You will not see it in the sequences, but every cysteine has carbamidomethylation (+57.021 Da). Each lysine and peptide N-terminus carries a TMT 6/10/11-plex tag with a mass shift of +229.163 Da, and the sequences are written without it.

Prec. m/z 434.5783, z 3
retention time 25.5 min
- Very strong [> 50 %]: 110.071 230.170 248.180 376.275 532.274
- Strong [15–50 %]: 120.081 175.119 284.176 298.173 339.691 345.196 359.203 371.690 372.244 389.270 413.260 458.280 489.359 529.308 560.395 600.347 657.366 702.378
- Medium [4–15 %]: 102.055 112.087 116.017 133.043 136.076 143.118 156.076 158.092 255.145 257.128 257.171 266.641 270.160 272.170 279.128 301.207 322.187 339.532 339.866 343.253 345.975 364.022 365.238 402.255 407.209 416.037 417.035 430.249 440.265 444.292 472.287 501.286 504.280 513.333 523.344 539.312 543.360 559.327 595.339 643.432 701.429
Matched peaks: 175.119 (y1), 272.170 (y2), 359.203 (y3), 472.287 (y4), 529.308 (y5), 600.347 (y6), 657.366 (y7), 301.207 (b1), 372.244 (b2), 532.274 (b3), 702.378 (b5), 158.092 (y1-NH3), 255.145 (y2-NH3), 504.280 (a3), 298.173 (internal-LSP), 112.087 (imm R-NH3), 133.043 (imm C(cam)), 230.170 (intact tag)
Candidate peptides:
  AACIGAGLSPR	confident
Monoisotopic mass: 1300.7124 Da
Precursor error: +0.5 ppm
Intensity explained: 36%
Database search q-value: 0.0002
Observed mass: 1300.713 Da
Order taken from the database: none

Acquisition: Species: Oceanidesulfovibrio marinus. Experimental condition: run type: fraction series; strain: CS1; material: cells. The proteins underwent trypsin digestion. The measurements used Q Exactive Plus as the mass spectrometer and HCD for fragmentation.